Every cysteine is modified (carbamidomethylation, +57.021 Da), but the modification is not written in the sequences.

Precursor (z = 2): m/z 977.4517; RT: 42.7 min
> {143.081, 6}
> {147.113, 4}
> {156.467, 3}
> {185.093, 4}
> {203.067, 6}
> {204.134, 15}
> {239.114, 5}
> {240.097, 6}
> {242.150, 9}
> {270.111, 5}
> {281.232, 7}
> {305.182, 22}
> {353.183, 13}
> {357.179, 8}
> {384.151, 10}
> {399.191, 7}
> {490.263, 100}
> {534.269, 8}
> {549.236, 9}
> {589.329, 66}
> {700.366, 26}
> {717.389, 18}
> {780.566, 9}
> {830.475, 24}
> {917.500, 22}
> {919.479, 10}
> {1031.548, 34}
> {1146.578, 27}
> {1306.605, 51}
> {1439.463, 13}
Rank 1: AAVDSGFCDNSLQVGQTGK (confident)
Precursor mass error: -0.5 ppm; Backbone bonds with an ion: 14 of 18; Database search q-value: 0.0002; From protein: Probable electron transfer flavoprotein subunit alpha (CAALFM_C604560WA, A0A1D8PQF9); Position in protein: 249-267; Organism: Candida albicans
Matched peaks:
490.263,y5
589.329,y6
1306.605,y12
1031.548,y10
1146.578,y11
700.366,y7-17
830.475,y8
305.182,y3
917.500,y9
717.389,y7
204.134,y2
242.150,b3
357.179,b4
143.081,b2
203.067,internal DS
147.113,y1

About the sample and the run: The origin of the sample is Candida albicans. Experimental condition: strain: T0; genotype: wild type; material: cells; medium: YPD; time: exponential phase (OD 1.0-1.5). Enzyme used for proteolysis: trypsin. Spectrometer: Q Exactive.